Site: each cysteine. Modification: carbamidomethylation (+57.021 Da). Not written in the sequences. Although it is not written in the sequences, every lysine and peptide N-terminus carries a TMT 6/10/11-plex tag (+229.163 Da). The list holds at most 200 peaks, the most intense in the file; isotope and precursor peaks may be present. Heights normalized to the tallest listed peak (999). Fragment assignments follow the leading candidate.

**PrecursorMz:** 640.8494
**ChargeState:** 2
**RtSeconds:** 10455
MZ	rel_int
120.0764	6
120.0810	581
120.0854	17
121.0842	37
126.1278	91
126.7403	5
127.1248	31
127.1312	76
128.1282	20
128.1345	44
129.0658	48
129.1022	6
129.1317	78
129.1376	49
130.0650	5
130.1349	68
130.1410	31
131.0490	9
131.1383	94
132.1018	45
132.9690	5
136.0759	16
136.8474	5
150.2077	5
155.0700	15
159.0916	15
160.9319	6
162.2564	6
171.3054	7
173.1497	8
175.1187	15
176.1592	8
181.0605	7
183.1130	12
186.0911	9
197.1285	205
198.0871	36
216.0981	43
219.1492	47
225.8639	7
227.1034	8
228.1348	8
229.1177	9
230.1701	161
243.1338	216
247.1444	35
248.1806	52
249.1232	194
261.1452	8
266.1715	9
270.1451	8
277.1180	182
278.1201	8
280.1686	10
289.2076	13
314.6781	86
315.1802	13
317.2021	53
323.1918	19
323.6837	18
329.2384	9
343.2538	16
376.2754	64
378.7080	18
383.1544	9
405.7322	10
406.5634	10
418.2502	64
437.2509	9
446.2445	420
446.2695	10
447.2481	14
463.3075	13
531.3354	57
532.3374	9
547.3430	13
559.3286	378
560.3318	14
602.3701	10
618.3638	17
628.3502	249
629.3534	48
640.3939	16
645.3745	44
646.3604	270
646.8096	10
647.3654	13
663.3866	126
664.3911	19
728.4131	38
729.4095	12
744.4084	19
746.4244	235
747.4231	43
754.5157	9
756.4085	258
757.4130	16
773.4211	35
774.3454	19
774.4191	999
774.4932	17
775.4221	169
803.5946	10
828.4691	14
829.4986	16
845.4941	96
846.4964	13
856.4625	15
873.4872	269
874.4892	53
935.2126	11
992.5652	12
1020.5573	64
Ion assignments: imm F 120.0810; imm F M+1 121.0842; tag reporter 126.1278; tag reporter 127.1248; tag reporter 127.1312; tag reporter 128.1282; tag reporter 128.1345; tag reporter 129.1317; tag reporter 129.1376; tag reporter 130.1349; tag reporter 130.1410; tag reporter 131.1383; y1 132.1018; internal-SQ-H2O 198.0871; internal-SQ 216.0981; internal-VF-CO 219.1492; internal-QV 228.1348; whole tag 230.1701; y2-H2O 243.1338; internal-VF 247.1444; internal-FE-CO 249.1232; y2 261.1452; internal-FE 277.1180; internal-FE M+1 278.1201; a1 289.2076; b1 317.2021; a2 418.2502; b2 446.2445; b2 M+1 447.2481; a3 531.3354; a3 M+1 532.3374; b3 559.3286; b3 M+1 560.3318; a4 618.3638; b4-H2O 628.3502; b4-H2O M+1 629.3534; b4 646.3604; b4 M+1 647.3654; a5 746.4244; a5 M+1 747.4231; b5-H2O 756.4085; b5-H2O M+1 757.4130; b5 774.4191; b5 M+1 775.4221; a6 845.4941; a6 M+1 846.4964; b6-NH3 856.4625; b6 873.4872; b6 M+1 874.4892; a7 992.5652; b7 1020.5573
Candidate sequences:
1) SEISQVFEI, 0.99
Mods: only the fixed ones; Formula: C55[13C]4H94N11[15N]O19; Calculated mass: 1279.6863 Da; Precursor error: -1.6 ppm; Explained intensity: 82%; Backbone bonds with an ion: 8 of 8; From protein: Double-stranded RNA-binding protein Staufen homolog 1 (STAU1, O95793); Protein positions: 184-192; Species: Homo sapiens

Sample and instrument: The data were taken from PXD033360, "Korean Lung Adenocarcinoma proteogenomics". Species sampled: Homo sapiens. Sample details: material: lung tissue; clinical group: never-smoker lung adenocarcinoma without EGFR or ALK alteration; extract: tryptic peptides, high-pH reversed-phase fraction, global proteome; fraction: 9. Digestion enzyme: trypsin. Peptides were fragmented with HCD and the spectra were recorded on Q Exactive.